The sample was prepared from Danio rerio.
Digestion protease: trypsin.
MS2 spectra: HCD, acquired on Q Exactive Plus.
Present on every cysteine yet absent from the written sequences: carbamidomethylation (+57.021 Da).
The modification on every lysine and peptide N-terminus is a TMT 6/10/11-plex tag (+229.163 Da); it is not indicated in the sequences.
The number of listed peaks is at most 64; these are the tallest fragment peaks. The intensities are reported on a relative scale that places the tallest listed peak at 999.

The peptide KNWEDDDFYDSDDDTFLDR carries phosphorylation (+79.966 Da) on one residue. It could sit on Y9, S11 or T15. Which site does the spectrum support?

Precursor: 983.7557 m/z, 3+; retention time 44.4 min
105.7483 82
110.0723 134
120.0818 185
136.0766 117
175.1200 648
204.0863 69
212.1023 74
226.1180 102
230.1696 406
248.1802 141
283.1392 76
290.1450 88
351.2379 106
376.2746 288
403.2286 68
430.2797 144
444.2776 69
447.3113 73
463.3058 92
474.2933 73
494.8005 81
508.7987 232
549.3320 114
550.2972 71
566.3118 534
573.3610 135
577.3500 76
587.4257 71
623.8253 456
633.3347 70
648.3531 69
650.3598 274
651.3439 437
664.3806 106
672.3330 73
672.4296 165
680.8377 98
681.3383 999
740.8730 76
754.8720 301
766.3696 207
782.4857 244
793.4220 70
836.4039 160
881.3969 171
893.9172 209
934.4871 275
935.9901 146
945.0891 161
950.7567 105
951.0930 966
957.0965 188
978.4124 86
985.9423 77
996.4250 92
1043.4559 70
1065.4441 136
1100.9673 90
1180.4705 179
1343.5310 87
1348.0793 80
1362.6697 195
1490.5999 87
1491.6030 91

Ion evidence (b9^2 at 836.4039 and b10^2 at 893.9172) fits S11, not Y9. The modification must be on S11, not on T15, to fit y5 at 651.3439, y6 at 766.3696 and y7 at 881.3969. The modification is placed on S11, which gives KNWEDDDFYDS(+79.97)DDDTFLDR.

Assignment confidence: very high, 99%
Ion assignments:
- 120.0818: immonium F
- 136.0766: immonium Y
- 175.1200: y1
- 230.1696: whole tag
- 290.1450: y2
- 351.2379: b2^2
- 403.2286: y3
- 444.2776: b3^2
- 508.7987: b4^2
- 550.2972: y4
- 566.3118: b5^2
- 587.4257: b1
- 623.8253: b6^2
- 633.3347: y5-H2O
- 651.3439: y5
- 672.3330: b7-H2O^2
- 681.3383: b7^2
- 754.8720: b8^2
- 766.3696: y6
- 836.4039: b9^2
- 881.3969: y7
- 893.9172: b10^2
- 951.0930: parent-H3PO4^3
- 978.4124: y8-H2O
- 985.9423: b12-H3PO4^2
- 996.4250: y8
- 1043.4559: b13-H3PO4^2
- 1065.4441: y9-H3PO4
- 1100.9673: b14-H3PO4^2
- 1180.4705: y10-H3PO4
- 1343.5310: y11-H3PO4
- 1490.5999: y12-H3PO4
- 1491.6030: y12-H3PO4 M+1